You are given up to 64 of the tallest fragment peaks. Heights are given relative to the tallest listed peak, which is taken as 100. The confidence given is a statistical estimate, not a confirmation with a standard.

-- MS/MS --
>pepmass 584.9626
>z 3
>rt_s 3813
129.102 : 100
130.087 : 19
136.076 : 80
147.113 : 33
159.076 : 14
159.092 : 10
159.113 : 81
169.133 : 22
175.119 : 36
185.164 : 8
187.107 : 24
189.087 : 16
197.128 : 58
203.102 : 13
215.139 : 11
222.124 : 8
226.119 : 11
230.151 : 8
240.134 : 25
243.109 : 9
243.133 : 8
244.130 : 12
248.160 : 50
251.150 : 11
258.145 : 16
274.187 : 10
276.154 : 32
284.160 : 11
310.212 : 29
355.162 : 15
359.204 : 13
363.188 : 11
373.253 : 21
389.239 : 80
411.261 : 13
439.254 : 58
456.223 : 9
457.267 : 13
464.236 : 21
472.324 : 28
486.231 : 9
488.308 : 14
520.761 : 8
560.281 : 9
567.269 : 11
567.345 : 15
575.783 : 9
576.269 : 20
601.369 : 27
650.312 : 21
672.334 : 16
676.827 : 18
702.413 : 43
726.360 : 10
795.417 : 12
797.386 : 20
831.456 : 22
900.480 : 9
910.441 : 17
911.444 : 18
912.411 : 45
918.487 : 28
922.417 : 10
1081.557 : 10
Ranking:
* SVDKNQYSETEVVVR [99%]
Chemical formula: C74H121N21O28 | Theoretical neutral mass: 1751.8690 Da | Precursor mass error: -1.7 ppm | Matched intensity: 31% | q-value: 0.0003 | Neutral mass: 1751.866 Da
Assignments: 136.08 is Imm-Y; 159.11 is a2; 175.12 is y1; 187.11 is b2; 274.19 is y2; 373.25 is y3; 472.32 is y4; 486.23 is int. DKNQ; 601.37 is y5; 672.33 is b6; 702.41 is y6; 831.46 is y7; 900.48 is y8-18; 918.49 is y8; 922.42 is b8; 1081.56 is y9
Probably co-isolated: EKDFWTDTK/2 at m/z 585.28, with 147.11 is y1; 248.16 is y2; 258.15 is b2; 363.19 is y3; 464.24 is y4; 650.31 is y5; 797.39 is y6; 912.41 is y7

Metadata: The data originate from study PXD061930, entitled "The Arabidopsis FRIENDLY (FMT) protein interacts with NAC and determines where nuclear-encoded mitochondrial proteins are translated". The biological material was derived from Arabidopsis thaliana. Conditions of this sample: material: seedlings; time: 8 days growth, 6 h biotin labelling; medium: liquid medium; extract: streptavidin-purified biotinylated proteins, on-bead trypsin digest. Proteolysis was carried out with trypsin. Note that the instrument was Q Exactive Plus.